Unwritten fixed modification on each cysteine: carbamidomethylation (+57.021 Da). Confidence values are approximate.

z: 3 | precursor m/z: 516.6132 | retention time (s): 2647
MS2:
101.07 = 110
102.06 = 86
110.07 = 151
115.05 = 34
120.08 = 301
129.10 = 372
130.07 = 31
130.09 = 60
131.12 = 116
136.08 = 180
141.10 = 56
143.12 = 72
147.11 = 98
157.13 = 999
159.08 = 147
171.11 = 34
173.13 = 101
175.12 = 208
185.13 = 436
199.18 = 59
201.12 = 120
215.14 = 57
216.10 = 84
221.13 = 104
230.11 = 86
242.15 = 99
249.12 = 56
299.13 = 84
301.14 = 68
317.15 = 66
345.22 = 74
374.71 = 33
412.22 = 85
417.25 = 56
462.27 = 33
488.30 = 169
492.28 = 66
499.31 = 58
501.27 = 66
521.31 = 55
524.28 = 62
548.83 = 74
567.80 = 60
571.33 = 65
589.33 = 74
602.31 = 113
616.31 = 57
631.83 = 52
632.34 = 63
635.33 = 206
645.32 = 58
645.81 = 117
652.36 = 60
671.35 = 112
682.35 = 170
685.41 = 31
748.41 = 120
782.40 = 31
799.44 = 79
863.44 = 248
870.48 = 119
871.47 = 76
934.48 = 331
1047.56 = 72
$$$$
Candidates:
1) AITGASLADIM(+15.99)AKRN	99%
Mods: oxidation on M11
Precursor mass error: +2.6 ppm
Explained intensity: 53%
Residues the ladder does not order: A1-I2, G4-A5, K13-N15
Annotation:
  115.05 y1-H2O
  157.13 a2
  159.08 int(TG)
  173.13 int(SL-CO)
  185.13 b2
  201.12 int(SL)
  215.14 int(IT)
  216.10 int(GAS)
  230.11 int(TGA)
  317.15 int(TGAS)
  374.71 y6++
  417.25 y3
  488.30 y4
  501.27 b6
  524.28 y9++
  567.80 y10++
  571.33 y5-CH4SO
  631.83 y12++
  635.33 y5
  682.35 y13++
  748.41 y6
  782.40 b9-H2O
  799.44 y7-CH4SO
  863.44 y7
  870.48 y8-CH4SO
  934.48 y8
  1047.56 y9

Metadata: The sample was sourced from Homo sapiens. Conditions of this sample: extract: K-GG peptide immunoprecipitation; treatment: none. Ion dissociation was performed by HCD.